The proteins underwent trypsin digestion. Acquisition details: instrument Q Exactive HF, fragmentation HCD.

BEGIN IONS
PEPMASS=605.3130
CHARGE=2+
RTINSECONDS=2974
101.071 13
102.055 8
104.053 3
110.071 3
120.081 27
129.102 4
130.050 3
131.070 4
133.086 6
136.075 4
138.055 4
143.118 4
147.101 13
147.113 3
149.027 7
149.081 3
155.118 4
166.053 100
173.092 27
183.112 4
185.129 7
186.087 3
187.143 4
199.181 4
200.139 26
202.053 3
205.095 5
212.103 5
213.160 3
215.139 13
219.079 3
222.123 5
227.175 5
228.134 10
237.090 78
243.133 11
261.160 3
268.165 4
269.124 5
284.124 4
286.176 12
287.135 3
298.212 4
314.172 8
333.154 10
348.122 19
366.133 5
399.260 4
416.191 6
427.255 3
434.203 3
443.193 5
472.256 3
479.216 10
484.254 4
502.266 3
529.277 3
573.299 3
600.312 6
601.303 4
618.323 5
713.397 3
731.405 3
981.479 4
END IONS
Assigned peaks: 166.053 [y(1)], 237.090 [y(2)], 366.133 [y(3)], 479.216 [y(4)], 205.095 [b(2)], 333.154 [b(3)], 434.203 [b(4)], 618.323 [b(6)], 731.405 [b(7)], 173.092 [y(2)-CH4SO], 219.079 [y(2)-H2O], 348.122 [y(3)-H2O], 416.191 [b(4)-H2O], 529.277 [b(5)-H2O], 600.312 [b(6)-H2O], 601.303 [b(6)-NH3], 713.397 [b(7)-H2O], 185.129 [internal LA], 186.087 [internal GQ], 187.143 [internal TL-CO], 199.181 [internal IL-CO], 215.139 [internal TL], 227.175 [internal IL], 243.133 [internal LE], 268.165 [internal TLA-H2O], 269.124 [internal GQT-H2O], 286.176 [internal TLA], 287.135 [internal GQT], 298.212 [internal LAI], 314.172 [internal LEA], 399.260 [internal TLAI], 427.255 [internal AILE], 101.071 [Q immonium], 102.055 [E immonium], 104.053 [M immonium], 120.081 [F immonium]
ID: FGQTLAILEAM[Oxidation]
Reliability: 99%
Modified residues: oxidation on M11 | Error: +0.3 ppm | Intensity explained: 74% | Precursor neutral mass: 1208.611 Da | Residues the ladder does not order: F1-G2, L5-A6